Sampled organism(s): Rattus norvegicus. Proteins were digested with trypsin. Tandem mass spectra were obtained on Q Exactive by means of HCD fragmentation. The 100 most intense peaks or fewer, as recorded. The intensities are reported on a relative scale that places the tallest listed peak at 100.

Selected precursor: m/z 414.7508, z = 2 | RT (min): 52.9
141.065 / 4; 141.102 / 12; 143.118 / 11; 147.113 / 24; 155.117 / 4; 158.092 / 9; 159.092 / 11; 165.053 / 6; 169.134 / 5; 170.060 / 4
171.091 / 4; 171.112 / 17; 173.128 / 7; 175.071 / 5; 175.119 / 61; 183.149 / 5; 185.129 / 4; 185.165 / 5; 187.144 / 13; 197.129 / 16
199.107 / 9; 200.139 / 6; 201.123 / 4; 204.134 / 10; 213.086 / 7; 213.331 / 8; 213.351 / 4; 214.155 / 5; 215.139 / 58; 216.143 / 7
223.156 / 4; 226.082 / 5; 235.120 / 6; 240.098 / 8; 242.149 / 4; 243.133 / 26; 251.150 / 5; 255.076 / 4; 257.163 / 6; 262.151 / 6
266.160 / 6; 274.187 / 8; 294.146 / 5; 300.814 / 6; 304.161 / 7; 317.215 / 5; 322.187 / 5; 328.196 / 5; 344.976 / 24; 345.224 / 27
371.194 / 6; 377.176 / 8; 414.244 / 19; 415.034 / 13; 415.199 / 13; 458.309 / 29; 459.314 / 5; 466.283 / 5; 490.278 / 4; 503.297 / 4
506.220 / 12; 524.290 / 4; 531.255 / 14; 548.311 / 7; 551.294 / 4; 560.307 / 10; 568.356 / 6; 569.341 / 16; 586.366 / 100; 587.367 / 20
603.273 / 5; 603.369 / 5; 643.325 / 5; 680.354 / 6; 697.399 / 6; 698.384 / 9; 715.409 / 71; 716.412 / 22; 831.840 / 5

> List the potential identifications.
- IEQLAVR (99%)

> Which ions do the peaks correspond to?
586.366: y5
715.409: y6
175.119: y1
215.139: a2
458.309: y4
345.224: y3
243.133: b2
716.412: y6 isotope
587.367: y5 isotope
171.112: internal AV
569.341: y5-NH3
143.118: internal AV-CO
698.384: y6-NH3
158.092: y1-NH3
274.187: y2
216.143: a2 isotope
697.399: y6-H2O
371.194: b3
257.163: y2-NH3
328.196: y3-NH3
214.155: internal QL-CO
459.314: y4 isotope
185.129: internal LA
242.149: internal QL

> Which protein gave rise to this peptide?
E3 SUMO-protein ligase RanBP2 (Ranbp2, A0A8I5YC36), residues 2907 to 2913; the same sequence is also encoded elsewhere (other genes: 1).

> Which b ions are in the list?
b2 and b3.

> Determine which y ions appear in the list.
y1, y2, y3, y4, y5 and y6.

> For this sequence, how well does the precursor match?
The expected m/z is 414.7505, making the error +0.7 ppm.